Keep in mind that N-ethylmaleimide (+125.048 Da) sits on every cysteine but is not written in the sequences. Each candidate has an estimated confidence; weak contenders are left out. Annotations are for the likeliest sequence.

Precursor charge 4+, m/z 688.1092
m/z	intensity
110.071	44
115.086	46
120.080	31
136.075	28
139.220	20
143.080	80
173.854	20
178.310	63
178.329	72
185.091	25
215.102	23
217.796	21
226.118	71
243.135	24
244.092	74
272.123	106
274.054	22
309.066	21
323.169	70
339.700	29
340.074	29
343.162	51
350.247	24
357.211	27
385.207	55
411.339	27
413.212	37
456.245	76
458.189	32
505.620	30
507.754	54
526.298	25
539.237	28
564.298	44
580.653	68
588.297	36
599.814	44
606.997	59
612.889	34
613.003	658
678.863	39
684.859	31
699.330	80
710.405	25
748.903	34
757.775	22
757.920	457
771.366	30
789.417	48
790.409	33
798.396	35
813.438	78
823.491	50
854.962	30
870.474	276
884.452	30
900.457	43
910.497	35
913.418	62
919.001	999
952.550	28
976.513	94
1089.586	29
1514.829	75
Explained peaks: 110.07: imm H, 115.09: a2+, 143.08: b2+, 215.10: int(VD), 226.12: int(PQ), 243.14: int(EL), 244.09: int(DQ), 272.12: b3+, 323.17: int(PPQ), 343.16: int(DQV), 357.21: a4+, 385.21: b4+, 413.21: y3+, 456.25: b5+, 458.19: int(DQVD), 505.62: y13+++, 526.30: y4+, 580.65: y15+++, 613.00: y16+++, 699.33: b7+, 748.90: y13-H2O++, 757.92: y13++, 798.40: b8+, 813.44: y14-NH3++, 823.49: y7+, 870.47: y15++, 910.50: y16-NH3++, 913.42: b9+, 919.00: y16++, 952.55: y8+, 976.51: y17++, 1514.83: y13+
Leading candidate: AAELADQVDPPQPQSLHELAILHEK
How sure: secure
PTMs: none
Chemical formula: C121H193N33O40
Monoisotopic mass: 2748.4083 Da
Precursor error: -0.2 ppm
Share of listed intensity explained: 78%
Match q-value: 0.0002
Measured neutral mass: 2748.408 Da
Order not fixed by the main ion series: D6-Q7, P11-Q12, P13-H17, L19-I21, H23-K25

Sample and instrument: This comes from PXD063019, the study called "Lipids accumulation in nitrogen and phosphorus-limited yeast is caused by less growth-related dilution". Organisms in this study: Yarrowia lipolytica and Rhodotorula toruloides. Experimental condition: strain: IFO0880; material: cells; method: label-free data-dependent acquisition, Orbitrap Fusion Lumos. Enzymatic digestion was performed using trypsin. Acquired with HCD fragmentation.